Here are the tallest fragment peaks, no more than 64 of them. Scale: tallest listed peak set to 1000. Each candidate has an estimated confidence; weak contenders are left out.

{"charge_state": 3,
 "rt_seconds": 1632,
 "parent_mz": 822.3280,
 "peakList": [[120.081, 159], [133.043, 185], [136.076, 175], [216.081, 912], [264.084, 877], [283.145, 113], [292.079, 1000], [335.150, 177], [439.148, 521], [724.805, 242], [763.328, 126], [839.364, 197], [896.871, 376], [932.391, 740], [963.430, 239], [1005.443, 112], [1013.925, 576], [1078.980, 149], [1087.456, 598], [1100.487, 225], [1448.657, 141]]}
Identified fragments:
imm F: 120.081
a1: 133.043
imm Y: 136.076
a2: 264.084
b2: 292.079
y2: 335.150
b3: 439.148
y12(2+): 724.805
y14(2+): 839.364
y15(2+): 896.871
y16(2+): 932.391
y8: 963.430
y17(2+): 1013.925
y18(2+): 1087.456
y9: 1100.487
Ranking:
  C[Carbamidomethyl]MFYADTQSC[Carbamidomethyl]THSLQGQN[Deamidated]C[Carbamidomethyl]R | 65%
  C[Carbamidomethyl]MFYADTQSC[Carbamidomethyl]THSLQ[Deamidated]GQNC[Carbamidomethyl]R | 20%
  C[Carbamidomethyl]MFYADTQSC[Carbamidomethyl]THSLQGQ[Deamidated]NC[Carbamidomethyl]R | 15%
The fragments leave the site open.
Organism: Homo sapiens
Precursor neutral mass: 2463.962 Da

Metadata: The sample is from Homo sapiens. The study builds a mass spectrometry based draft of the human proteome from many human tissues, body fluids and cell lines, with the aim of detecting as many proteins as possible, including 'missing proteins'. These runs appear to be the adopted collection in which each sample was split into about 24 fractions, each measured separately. Digestion of the proteins employed trypsin. Peptide fragmentation: HCD.